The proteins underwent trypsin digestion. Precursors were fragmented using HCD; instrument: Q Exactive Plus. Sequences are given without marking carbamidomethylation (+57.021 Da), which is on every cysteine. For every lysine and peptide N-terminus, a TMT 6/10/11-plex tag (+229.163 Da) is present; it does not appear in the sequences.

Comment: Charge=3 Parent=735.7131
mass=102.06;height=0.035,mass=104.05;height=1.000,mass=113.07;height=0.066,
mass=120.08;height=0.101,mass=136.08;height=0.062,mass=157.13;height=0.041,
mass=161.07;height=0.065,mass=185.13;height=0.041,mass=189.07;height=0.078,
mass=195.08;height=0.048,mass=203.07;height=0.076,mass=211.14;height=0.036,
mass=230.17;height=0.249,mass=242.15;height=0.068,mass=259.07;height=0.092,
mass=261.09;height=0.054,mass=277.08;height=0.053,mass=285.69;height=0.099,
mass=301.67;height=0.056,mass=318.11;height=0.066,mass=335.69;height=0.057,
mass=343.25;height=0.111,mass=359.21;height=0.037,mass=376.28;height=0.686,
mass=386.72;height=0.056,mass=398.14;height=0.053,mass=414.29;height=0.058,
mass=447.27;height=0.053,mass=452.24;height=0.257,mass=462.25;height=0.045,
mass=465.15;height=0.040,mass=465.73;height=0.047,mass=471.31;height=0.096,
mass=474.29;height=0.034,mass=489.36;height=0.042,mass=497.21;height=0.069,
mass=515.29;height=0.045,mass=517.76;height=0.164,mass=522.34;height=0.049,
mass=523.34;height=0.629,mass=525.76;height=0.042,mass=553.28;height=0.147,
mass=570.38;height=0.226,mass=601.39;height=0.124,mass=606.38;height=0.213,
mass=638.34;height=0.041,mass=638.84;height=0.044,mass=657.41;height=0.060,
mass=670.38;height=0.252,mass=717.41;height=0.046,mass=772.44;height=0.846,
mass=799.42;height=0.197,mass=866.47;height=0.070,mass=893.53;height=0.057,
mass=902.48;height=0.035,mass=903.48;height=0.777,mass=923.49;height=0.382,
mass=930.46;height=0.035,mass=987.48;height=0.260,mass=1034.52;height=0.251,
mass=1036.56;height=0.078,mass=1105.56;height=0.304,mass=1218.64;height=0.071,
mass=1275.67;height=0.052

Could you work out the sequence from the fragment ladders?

Neutral mass 2204.117 Da (precursor m/z 735.7131, 3+).

y series, read from the C-terminus, starting from water plus a proton (19.018):
y1 376.28: +357.26 = K(+229.16)
y2 523.34: +147.06 = F
y3 670.38: +147.04 = M(+15.99)
y4 799.42: +129.04 = E
y5 930.46: +131.04 = M
y6 987.48: +57.02 = G
Between the last y ion and the whole peptide (MH+): 1217.64 = a gap, not read here

Start at 1.007 (a proton) and follow the b series from the N-terminus:
b1 343.25: +342.24 = L/I with the terminal +229.16
b2 414.29: +71.04 = A
b3 471.31: +57.02 = G
b4 570.38: +99.07 = V
b5 657.41: +87.03 = S
b6 772.44: +115.03 = D
b7 903.48: +131.04 = M
b8 1034.52: +131.04 = M
b9 1105.56: +71.04 = A
b10 1218.64: +113.08 = L/I
b11 1275.67: +57.03 = G

Result: IAGVSDMMALGMEM(ox)FK, 2204.112 Da (calculated). The ladders do not distinguish L from I.

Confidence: 99%
Labelled peaks: 376.28 = y1+; 523.34 = y2+; 670.38 = y3+; 335.69 = y3++; 799.42 = y4+; 930.46 = y5+; 465.73 = y5++; 987.48 = y6+; 343.25 = b1+; 414.29 = b2+; 471.31 = b3+; 570.38 = b4+; 657.41 = b5+; 772.44 = b6+; 903.48 = b7+; 1034.52 = b8+; 1105.56 = b9+; 1218.64 = b10+; 1275.67 = b11+; 606.38 = y3-CH4SO+; 866.47 = y5-CH4SO+; 923.49 = y6-CH4SO+; 1036.56 = y7-CH4SO+; 157.13 = internal AL-CO; 161.07 = internal GM-CO; 185.13 = internal AL; 189.07 = internal GM; 203.07 = internal SD; 242.15 = internal ALG; 259.07 = internal EM(ox)-H2O; 261.09 = internal ME; 277.08 = internal EM(ox); 318.11 = internal GME; 465.15 = internal SDMM; 102.06 = E immonium; 104.05 = M immonium; 120.08 = F immonium; 230.17 = intact tag